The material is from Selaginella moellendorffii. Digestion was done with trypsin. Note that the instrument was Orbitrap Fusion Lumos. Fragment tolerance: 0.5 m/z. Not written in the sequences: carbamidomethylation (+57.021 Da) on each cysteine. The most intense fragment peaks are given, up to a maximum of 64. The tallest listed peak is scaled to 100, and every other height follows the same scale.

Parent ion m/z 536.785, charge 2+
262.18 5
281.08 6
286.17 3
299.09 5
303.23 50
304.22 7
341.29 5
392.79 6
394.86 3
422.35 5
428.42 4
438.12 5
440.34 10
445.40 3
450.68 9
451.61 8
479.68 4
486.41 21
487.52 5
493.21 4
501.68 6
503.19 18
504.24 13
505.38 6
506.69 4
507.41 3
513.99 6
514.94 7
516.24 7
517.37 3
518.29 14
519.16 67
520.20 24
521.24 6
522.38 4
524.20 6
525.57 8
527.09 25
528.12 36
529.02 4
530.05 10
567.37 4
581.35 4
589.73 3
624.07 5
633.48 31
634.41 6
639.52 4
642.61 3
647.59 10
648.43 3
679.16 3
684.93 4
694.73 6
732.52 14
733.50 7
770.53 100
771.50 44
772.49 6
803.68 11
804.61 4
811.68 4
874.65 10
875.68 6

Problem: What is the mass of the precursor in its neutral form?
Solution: The calculation (m/z − 1.00728) × 2 returns 1071.555 Da.

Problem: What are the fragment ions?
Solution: parent-H2O++ 528.12, y5+ 633.48, y9++ 486.41, y6+ 732.52, y7+ 803.68, b5+ 440.34, y8+ 874.65, y6+ isotope 733.50, y8+ isotope 875.68, y5+ isotope 634.41, y2+ 262.18, b4+ 341.29, b5-H2O+ 422.35, b8+ 811.68, y7+ isotope 804.61

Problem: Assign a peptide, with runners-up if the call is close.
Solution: TPAAVIEESR
Certainty: 99%
Could also be: none

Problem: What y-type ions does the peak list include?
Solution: y2, y5, y6, y7, y8 and y9.

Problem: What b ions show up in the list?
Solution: b4, b5 and b8.